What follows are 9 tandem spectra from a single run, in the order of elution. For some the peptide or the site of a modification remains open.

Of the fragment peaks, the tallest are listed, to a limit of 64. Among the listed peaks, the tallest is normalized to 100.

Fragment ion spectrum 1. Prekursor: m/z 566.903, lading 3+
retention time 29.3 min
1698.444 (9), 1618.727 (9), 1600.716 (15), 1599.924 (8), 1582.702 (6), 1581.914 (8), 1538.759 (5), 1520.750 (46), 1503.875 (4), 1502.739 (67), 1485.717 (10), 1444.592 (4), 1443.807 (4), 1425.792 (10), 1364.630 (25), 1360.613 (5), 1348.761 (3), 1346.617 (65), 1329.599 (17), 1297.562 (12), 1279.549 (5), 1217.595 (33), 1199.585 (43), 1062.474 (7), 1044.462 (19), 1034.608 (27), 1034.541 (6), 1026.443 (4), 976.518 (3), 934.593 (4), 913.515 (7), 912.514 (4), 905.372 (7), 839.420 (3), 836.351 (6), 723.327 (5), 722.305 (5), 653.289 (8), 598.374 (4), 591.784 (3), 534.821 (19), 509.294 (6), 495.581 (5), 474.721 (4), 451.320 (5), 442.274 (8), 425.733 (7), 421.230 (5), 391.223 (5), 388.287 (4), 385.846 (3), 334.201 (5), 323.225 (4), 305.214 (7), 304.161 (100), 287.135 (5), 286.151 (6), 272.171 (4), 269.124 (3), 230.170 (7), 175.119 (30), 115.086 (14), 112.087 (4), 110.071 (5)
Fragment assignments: {"175.12": "y1", "304.16": "y2", "653.29": "y5", "442.27": "b1", "598.37": "b2", "286.15": "y2-H2O", "287.14": "y2-NH3", "722.31": "y6-H3PO4", "836.35": "y7-H3PO4", "334.20": "b3-H3PO4²⁺", "391.22": "b4-H3PO4²⁺", "474.72": "b5-H3PO4²⁺", "1297.56": "b8-H3PO4", "110.07": "imm H", "112.09": "imm R-NH3", "305.21": "tag ion"}
Leading candidate: (+304.21)-HRS(+79.97)NS(+79.97)FSDER (high, 99%)
Intensity explained: 27%; From protein: AHNAK nucleoprotein (Ahnak, E9Q616)

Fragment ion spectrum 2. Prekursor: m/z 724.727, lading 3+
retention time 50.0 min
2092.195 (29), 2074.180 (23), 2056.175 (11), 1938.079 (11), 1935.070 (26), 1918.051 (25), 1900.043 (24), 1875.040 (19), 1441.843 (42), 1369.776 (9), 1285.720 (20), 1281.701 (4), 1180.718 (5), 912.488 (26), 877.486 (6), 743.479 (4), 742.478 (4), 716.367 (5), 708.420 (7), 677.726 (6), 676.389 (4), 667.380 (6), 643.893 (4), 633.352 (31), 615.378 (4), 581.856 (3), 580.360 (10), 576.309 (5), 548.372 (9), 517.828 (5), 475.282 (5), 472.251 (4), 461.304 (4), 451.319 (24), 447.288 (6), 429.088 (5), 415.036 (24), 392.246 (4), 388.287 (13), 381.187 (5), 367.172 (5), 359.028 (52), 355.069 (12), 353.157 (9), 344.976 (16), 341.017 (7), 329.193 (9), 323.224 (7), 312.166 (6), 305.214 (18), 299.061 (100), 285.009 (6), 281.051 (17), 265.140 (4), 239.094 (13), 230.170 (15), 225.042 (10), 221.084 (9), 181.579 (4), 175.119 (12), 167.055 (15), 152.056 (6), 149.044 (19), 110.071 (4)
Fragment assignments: {"175.12": "y1", "329.19": "y3", "716.37": "y7", "912.49": "y9", "1441.84": "y11", "392.25": "b1", "312.17": "y3-NH3", "633.35": "b4-H3PO4", "581.86": "b6-H3PO4²⁺", "305.21": "tag ion"}
Leading candidate: (+304.21)-SGTT(+79.97)PK(+304.21)PVTNATPGR (medium, 70%); alternatively (+304.21)-SGT(+79.97)TPK(+304.21)PVTNATPGR (very low, 15%)
Too few site-determining ions to place the modification firmly.

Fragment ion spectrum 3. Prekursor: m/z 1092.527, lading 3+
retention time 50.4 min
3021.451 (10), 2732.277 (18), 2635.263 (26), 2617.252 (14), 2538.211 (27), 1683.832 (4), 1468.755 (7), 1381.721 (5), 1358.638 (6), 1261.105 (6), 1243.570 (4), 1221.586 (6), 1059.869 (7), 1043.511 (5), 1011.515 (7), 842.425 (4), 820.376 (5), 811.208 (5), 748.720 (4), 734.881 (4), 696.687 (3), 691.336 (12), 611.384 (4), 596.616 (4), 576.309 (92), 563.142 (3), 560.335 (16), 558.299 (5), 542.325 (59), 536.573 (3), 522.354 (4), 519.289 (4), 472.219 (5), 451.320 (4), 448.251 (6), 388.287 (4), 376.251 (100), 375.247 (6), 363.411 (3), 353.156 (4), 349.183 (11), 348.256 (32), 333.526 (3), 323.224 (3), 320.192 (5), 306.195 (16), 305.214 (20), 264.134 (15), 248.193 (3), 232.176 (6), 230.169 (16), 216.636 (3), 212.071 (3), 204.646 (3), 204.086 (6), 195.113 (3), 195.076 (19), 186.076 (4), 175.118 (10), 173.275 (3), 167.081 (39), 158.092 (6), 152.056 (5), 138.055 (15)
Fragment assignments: {"175.12": "y1", "349.18": "y3", "448.25": "y4", "519.29": "y5", "576.31": "y6", "691.34": "y7", "820.38": "y8", "1381.72": "y10", "1468.76": "y11", "734.88": "y11²⁺", "1683.83": "y13", "842.43": "y13²⁺", "1221.59": "y21²⁺", "376.25": "b1", "158.09": "y1-NH3", "558.30": "y6-H2O", "1261.11": "y22-H2O²⁺", "542.33": "b3-H3PO4", "348.26": "a1", "1059.87": "parent-H3PO4³⁺", "195.11": "int. PP", "305.21": "tag ion"}
Leading candidate: (+304.21)-APS(+79.97)PPPTASNSSNSQSEK(+304.21)EDGAVSSR (low, 45%); alternatively (+304.21)-APSPPPTAS(+79.97)NSSNSQSEK(+304.21)EDGAVSSR (very low, 20%); alternatively (+304.21)-APSPPPT(+79.97)ASNSSNSQSEK(+304.21)EDGAVSSR (very low, 20%); alternatively (+304.21)-APSPPPTASNS(+79.97)SNSQSEK(+304.21)EDGAVSSR (very low, 5%)
Too few site-determining ions to place the modification firmly.
From protein: Mesoderm induction early response protein 1 (Mier1, Q5UAK0)

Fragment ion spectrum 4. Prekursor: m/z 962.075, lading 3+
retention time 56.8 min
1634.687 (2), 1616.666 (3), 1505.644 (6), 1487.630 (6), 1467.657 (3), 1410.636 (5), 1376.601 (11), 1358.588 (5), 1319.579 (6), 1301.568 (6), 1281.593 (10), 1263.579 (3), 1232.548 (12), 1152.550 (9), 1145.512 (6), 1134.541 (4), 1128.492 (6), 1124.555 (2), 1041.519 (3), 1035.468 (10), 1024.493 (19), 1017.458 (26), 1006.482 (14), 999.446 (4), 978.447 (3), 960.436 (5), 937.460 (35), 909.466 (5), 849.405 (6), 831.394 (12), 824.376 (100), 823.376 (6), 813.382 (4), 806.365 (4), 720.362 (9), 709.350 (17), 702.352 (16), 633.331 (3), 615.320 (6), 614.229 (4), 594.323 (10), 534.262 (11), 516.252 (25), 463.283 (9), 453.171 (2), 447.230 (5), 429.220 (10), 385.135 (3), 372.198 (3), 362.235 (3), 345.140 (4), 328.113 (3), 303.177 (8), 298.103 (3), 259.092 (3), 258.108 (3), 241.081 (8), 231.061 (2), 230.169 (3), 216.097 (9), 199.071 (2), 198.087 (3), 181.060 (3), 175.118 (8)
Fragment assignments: {"175.12": "y1", "303.18": "y2", "447.23": "y4", "534.26": "y5", "633.33": "y6", "720.36": "y7", "849.41": "y8", "978.45": "y9", "1035.47": "y10", "362.24": "b1", "463.28": "b2", "594.32": "b3", "709.35": "b4", "824.38": "b5", "937.46": "b6", "1024.49": "b7", "1152.55": "b8", "1281.59": "b9", "1410.64": "b10", "1467.66": "b11", "372.20": "y3-H2O", "429.22": "y4-H2O", "516.25": "y5-H2O", "615.32": "y6-H2O", "702.35": "y7-H2O", "831.39": "y8-H2O", "960.44": "y9-H2O", "1017.46": "y10-H2O", "1145.51": "y11-H2O", "1232.55": "y12-H3PO4", "1319.58": "y13-H3PO4", "1376.60": "y14-H3PO4", "1505.64": "y15-H3PO4", "1634.69": "y16-H3PO4", "806.37": "b5-H2O", "1006.48": "b7-H2O", "1134.54": "b8-H2O", "1263.58": "b9-H2O", "909.47": "a6", "1124.56": "a8", "198.09": "int. SQ-H2O", "216.10": "int. SQ", "231.06": "int. DD", "241.08": "int. EE-H2O", "258.11": "int. QE", "259.09": "int. EE", "345.14": "int. SQE"}
Leading candidate: (+304.21)-GTMDDISQEEGSS(+79.97)QGEESVSGSQR (medium, 65%); alternatively (+304.21)-GTMDDISQEEGSSQGEESVSGS(+79.97)QR (very low, 15%); alternatively (+304.21)-GTMDDISQEEGSSQGEESVS(+79.97)GSQR (very low, 10%); alternatively (+304.21)-GTMDDISQEEGS(+79.97)SQGEESVSGSQR (very low, 5%)
Too few site-determining ions to place the modification firmly.
From protein: Structural maintenance of chromosomes protein 1A (Smc1a, Q9CU62)

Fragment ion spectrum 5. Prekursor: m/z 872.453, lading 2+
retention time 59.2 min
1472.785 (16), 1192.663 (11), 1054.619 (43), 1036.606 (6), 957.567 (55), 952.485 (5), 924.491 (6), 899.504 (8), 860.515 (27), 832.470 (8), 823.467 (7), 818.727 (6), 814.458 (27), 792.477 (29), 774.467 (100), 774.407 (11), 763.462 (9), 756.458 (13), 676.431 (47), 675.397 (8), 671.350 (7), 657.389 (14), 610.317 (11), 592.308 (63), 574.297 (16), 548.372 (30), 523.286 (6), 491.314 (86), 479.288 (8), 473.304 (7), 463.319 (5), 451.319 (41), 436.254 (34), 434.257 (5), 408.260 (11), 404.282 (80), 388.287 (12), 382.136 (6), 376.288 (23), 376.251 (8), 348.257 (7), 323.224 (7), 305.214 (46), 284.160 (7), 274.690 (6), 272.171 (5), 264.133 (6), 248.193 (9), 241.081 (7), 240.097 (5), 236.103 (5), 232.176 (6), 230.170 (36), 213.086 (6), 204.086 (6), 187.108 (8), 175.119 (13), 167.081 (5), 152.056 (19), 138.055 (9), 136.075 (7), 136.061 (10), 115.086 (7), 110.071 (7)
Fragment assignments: {"451.32": "y1", "676.43": "y3", "763.46": "y4", "860.52": "y5", "957.57": "y6", "479.29": "y6²⁺", "1054.62": "y7", "436.25": "b1", "523.29": "b2", "1036.61": "y7-H2O", "592.31": "b3-H3PO4", "408.26": "a1", "823.47": "parent-H3PO4²⁺", "305.21": "tag ion"}
Leading candidate: (+304.21)-MSS(+79.97)PPPSPQK(+304.21) (high, 99%)
Intensity explained: 35%; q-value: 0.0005; From protein: Fibronectin type-III domain-containing protein 3A (Fndc3a, Q8BX90)

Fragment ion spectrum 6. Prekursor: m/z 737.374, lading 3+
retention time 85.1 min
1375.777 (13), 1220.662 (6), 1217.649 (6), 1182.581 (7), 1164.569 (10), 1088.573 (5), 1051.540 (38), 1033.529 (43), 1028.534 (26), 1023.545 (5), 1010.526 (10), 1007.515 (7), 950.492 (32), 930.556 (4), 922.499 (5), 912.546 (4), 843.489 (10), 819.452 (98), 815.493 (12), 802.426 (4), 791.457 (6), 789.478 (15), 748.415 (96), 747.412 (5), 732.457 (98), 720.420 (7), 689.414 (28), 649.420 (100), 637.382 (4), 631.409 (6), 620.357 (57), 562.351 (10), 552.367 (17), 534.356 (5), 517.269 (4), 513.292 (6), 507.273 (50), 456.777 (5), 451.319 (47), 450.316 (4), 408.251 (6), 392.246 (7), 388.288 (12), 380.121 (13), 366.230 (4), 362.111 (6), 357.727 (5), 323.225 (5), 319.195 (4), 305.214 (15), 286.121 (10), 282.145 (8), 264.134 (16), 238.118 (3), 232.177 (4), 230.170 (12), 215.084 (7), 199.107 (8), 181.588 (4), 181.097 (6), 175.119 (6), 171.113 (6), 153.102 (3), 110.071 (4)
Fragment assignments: {"451.32": "y1", "552.37": "y2", "649.42": "y3", "1028.53": "y6", "392.25": "b1", "507.27": "b2", "620.36": "b3", "748.42": "b4", "819.45": "b5", "950.49": "b6", "1051.54": "b7", "1182.58": "b8", "534.36": "y2-H2O", "631.41": "y3-H2O", "732.46": "y4-H3PO4", "930.56": "y6-H3PO4", "1010.53": "y6-H2O", "802.43": "b5-NH3", "1033.53": "b7-H2O", "1164.57": "b8-H2O", "720.42": "a4", "791.46": "a5", "922.50": "a6", "1023.55": "a7", "171.11": "int. PT-CO", "181.10": "int. PT-H2O", "199.11": "int. PT", "362.11": "int. PTT(+79.97)-H2O", "380.12": "int. PTT(+79.97)", "305.21": "tag ion"}
Leading candidate: (+304.21)-SDLQAMTMPTT(+79.97)PTK(+304.21) (high, 99%)
Intensity explained: 76%; From protein: Melanoma-associated antigen D1 (Maged2, Q9ER67)

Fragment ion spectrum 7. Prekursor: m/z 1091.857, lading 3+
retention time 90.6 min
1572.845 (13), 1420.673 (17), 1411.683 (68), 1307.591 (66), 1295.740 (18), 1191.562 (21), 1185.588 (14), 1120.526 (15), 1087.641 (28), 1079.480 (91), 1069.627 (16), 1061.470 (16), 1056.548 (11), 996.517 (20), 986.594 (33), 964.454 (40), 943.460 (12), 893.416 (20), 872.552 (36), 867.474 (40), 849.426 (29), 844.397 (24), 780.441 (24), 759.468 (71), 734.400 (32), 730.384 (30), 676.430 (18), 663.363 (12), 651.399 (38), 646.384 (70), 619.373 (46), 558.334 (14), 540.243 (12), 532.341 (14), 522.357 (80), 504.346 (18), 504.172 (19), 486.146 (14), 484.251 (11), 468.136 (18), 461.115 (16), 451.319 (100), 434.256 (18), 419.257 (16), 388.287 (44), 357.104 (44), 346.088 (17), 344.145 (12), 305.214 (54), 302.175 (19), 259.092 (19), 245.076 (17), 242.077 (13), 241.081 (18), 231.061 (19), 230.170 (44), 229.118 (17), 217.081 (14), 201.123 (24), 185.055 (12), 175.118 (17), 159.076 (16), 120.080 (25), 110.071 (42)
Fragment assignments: {"175.12": "y1", "419.26": "b1", "532.34": "b2", "646.38": "b3", "759.47": "b4", "872.55": "b5", "986.59": "b6", "1087.64": "b7", "1295.74": "b9", "1572.85": "b11", "484.25": "y4-CH4SO", "1069.63": "b7-H2O", "504.35": "a2", "110.07": "imm H", "305.21": "tag ion"}
Leading candidate: (+304.21)-NLNIINTHAYNQPEELVYS(+79.97)QPEM(+15.99)R (medium, 75%); alternatively (+304.21)-NLNIINTHAYNQPEELVY(+79.97)SQPEM(+15.99)R (very low, 10%)
Too few site-determining ions to place the modification firmly.

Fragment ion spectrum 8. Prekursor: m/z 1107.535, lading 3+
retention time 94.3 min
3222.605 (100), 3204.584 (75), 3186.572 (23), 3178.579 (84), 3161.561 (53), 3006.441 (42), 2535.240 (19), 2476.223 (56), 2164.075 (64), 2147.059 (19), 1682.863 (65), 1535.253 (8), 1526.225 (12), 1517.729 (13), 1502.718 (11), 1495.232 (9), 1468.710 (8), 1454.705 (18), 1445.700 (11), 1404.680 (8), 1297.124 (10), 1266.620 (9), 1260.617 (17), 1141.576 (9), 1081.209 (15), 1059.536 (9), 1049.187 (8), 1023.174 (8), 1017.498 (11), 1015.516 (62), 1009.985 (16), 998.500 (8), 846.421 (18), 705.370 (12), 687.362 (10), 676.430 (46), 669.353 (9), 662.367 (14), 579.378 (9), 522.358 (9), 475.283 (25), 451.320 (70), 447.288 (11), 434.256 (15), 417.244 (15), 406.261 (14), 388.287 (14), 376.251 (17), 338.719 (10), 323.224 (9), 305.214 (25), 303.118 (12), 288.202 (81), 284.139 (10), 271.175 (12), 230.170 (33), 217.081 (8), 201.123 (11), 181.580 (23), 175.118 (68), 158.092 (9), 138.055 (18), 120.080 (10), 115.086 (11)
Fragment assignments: {"175.12": "y1", "288.20": "y2", "417.24": "y3", "1015.52": "y8", "1682.86": "y13", "2164.08": "y18", "406.26": "b1", "705.37": "b4", "158.09": "y1-NH3", "271.18": "y2-NH3", "998.50": "y8-NH3", "2147.06": "y18-NH3", "475.28": "b2-H2O", "687.36": "b4-H2O", "1059.54": "b7-H3PO4", "305.21": "tag ion"}
Leading candidate: (+304.21)-TSPDS(+79.97)ERPPASEPVWERPWSVEEIR (low, 45%); alternatively (+304.21)-TS(+79.97)PDSERPPASEPVWERPWSVEEIR (low, 40%)
Too few site-determining ions to place the modification firmly.
From protein: WASH complex subunit 2 (Washc2, Q6PGL7)

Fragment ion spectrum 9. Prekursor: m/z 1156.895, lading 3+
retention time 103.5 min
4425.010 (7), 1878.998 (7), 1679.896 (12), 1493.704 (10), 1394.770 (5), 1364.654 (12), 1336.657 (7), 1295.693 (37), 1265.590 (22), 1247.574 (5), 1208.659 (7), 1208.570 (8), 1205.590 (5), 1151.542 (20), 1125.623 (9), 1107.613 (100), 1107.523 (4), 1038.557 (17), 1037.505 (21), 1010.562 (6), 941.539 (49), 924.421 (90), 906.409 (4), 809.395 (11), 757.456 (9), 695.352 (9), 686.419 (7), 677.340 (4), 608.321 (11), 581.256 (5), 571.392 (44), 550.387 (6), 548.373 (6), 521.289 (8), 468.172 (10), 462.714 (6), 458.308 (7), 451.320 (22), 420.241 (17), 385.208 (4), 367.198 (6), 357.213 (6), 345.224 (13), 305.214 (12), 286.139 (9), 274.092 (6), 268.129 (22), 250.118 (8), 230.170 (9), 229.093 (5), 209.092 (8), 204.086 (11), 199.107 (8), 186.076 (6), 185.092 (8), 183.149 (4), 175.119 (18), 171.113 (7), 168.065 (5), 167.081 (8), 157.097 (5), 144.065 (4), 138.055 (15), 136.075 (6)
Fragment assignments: {"175.12": "y1", "345.22": "y3", "458.31": "y4", "571.39": "y5", "686.42": "y6", "757.46": "y7", "941.54": "y9", "1205.59": "y11", "420.24": "b1", "521.29": "b2", "608.32": "b3", "695.35": "b4", "809.40": "b5", "924.42": "b6", "1037.51": "b7", "1151.54": "b8", "1208.57": "b9", "1265.59": "b10", "1364.65": "b11", "1493.70": "b12", "1010.56": "y10-H3PO4", "1107.61": "y11-H3PO4", "1208.66": "y12-H3PO4", "1295.69": "y13-H3PO4", "1394.77": "y14-H3PO4", "1679.90": "y17-H3PO4", "677.34": "b4-H2O", "906.41": "b6-H2O", "1247.57": "b10-H2O", "1336.66": "a11", "157.10": "int. GV", "167.08": "int. PS-H2O", "171.11": "int. LG", "185.09": "int. PS", "199.11": "int. PT", "229.09": "int. NGG", "268.13": "int. GVE-H2O", "286.14": "int. GVE", "385.21": "int. PSTV", "305.21": "tag ion"}
Leading candidate: (+304.21)-DTSSNDINGGVEPTPSTVSTPS(+79.97)PSADLLGLR (high, 98%)
Intensity explained: 77%; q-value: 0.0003; From protein: AP-2 complex subunit alpha-1 (Ap2a1, P17426)

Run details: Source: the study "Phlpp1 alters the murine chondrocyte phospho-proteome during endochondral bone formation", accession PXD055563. The sample derives from Mus musculus. The enzyme used for digestion was trypsin. The instrument used was Orbitrap Fusion Lumos.